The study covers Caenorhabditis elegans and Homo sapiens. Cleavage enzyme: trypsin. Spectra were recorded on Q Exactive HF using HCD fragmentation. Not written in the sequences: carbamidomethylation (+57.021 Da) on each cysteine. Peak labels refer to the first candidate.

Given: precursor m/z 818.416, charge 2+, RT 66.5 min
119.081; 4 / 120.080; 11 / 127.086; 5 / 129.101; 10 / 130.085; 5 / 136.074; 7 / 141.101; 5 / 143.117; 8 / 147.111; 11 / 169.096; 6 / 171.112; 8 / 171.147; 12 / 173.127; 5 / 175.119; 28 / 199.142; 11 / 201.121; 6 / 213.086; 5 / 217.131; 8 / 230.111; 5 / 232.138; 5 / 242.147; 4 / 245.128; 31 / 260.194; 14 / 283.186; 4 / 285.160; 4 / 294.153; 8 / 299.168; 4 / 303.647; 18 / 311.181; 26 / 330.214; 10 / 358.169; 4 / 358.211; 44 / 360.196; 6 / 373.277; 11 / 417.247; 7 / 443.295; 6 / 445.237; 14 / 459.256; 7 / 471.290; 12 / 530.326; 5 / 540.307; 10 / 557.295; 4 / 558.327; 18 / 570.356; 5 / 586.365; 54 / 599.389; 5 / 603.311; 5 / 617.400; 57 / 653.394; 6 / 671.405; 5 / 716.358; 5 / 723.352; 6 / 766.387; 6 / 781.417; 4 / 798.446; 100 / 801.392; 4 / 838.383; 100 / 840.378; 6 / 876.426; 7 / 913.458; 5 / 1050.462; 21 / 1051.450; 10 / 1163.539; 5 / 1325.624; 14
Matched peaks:
127.086  a2
175.119  y1
213.086  int DP
232.138  y2
242.147  int LQ
283.186  a3
294.153  b3-NH3
299.168  int LQG
311.181  b3
360.196  y3
586.365  y5
723.352  b6
781.417  y7-NH3
798.446  y7
838.383  b7
913.458  y8
1050.462  b9
1163.539  b10
1325.624  y11
Assignment: GPRPWEDPDLLQGR
Chance of being right: 0.99
Modifications: none
Calculated monoisotopic mass: 1634.8165 Da
Bonds covered: 8 of 13
Protein's organism: Homo sapiens
Observed mass: 1634.817 Da
Stretches of unproven order: G1-R3, P4-E6, P8-D9